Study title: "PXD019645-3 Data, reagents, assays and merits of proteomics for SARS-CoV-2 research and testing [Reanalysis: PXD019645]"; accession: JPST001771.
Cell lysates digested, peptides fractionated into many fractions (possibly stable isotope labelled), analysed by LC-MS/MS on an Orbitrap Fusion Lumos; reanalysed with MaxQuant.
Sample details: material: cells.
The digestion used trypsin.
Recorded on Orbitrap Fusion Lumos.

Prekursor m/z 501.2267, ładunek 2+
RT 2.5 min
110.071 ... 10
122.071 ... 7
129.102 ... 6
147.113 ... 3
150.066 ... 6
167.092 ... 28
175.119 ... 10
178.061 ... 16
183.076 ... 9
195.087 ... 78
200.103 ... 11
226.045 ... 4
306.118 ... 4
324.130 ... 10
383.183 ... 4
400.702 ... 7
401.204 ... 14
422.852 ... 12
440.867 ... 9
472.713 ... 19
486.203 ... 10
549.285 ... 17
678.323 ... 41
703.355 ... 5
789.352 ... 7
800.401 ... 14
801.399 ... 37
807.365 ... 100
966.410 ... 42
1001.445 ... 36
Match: GHEETC[+57.0215]IR (near certain)
PTMs: carbamidomethylation on C6; Chemical formula: C39H64N14O15S; Share of listed intensity explained: 63%; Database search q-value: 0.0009; Neutral mass: 1000.439 Da; Order not fixed by the main ion series: T5-I7
Ions assigned: 175.119 [y1]; 549.285 [y4]; 678.323 [y5]; 807.365 [y6]; 472.713 [y7²⁺]; 195.087 [b2]; 324.130 [b3]; 789.352 [y6-H2O]; 306.118 [b3-H2O]; 167.092 [a2]; 1001.445 [p]; 110.071 [imm(H)]